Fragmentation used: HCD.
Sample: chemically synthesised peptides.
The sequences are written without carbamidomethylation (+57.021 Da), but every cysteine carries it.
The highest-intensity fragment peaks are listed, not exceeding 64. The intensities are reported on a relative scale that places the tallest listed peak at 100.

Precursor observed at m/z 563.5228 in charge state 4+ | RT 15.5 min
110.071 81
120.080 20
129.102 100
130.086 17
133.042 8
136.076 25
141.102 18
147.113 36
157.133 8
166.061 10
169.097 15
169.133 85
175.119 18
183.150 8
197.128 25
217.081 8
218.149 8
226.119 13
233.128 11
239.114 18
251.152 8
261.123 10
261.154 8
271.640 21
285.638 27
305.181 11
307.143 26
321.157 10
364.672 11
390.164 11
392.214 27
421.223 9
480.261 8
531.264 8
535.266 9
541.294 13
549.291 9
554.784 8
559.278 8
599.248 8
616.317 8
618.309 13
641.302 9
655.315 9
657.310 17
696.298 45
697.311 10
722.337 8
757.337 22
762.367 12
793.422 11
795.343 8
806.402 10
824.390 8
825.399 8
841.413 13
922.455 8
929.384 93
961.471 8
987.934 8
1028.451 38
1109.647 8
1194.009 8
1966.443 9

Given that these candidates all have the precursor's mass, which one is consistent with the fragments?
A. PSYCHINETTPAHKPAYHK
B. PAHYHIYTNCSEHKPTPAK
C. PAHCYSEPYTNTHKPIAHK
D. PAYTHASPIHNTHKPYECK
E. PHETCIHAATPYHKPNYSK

(D)

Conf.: 0.99
Peak labels:
y1-H2O	129.10
imm H	110.07
y5	696.30
y1	147.11
b5++	285.64
y2	307.14
imm Y	136.08
a2	141.10
y1-NH3	130.09
y10++	657.31
b2	169.10
y14++	841.41
y12++	762.37
b7++	364.67
internal PYE	390.16
b6++	321.16
y6-H2O	806.40
b6	641.30
y4	599.25
b8	825.40
y6	824.39
y7	961.47
imm C(cam)	133.04
p-NH3++++	559.28